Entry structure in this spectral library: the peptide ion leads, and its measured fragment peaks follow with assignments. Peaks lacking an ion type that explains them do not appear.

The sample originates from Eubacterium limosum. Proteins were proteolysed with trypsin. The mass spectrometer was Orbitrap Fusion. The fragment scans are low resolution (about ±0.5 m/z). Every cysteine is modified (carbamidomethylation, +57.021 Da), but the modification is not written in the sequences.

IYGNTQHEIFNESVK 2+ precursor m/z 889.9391
752.12, 100 [y13^2]
1102.64, 64 [y9]
836.49, 63 [y7]
723.51, 56 [y6]
1103.61, 41 [y9 M+1]
833.67, 39 [y14^2]
965.53, 30 [y8]
1056.51, 30 [b9]
943.47, 26 [b8]
1203.64, 22 [b10]
1057.55, 21 [b9 M+1]
814.42, 19 [b7]
1446.73, 18 [b12]
1204.71, 17 [b10 M+1]
576.39, 17 [y5]
1230.69, 15 [y10]
1447.77, 15 [b12 M+1]
966.60, 15 [y8 M+1]
724.42, 12 [y6 M+1]
659.34, 12 [b6-H2O]
815.55, 12 [b7 M+1]
333.13, 12 [y3]
944.45, 11 [b8 M+1]
1632.95, 11 [b14]
1231.69, 11 [y10 M+1]
1331.79, 11 [y11]
1213.71, 10 [y10-NH3]
1633.92, 9 [b14 M+1]
1317.78, 9 [b11]
824.63, 9 [y14-H2O^2]
552.10, 7 [y9^2]
706.35, 7 [y6-NH3]
1318.80, 7 [b11 M+1]
1214.66, 6 [y10-NH3 M+1]
1614.87, 6 [b14-H2O]
1028.50, 6 [a9]
Conf.: almost certain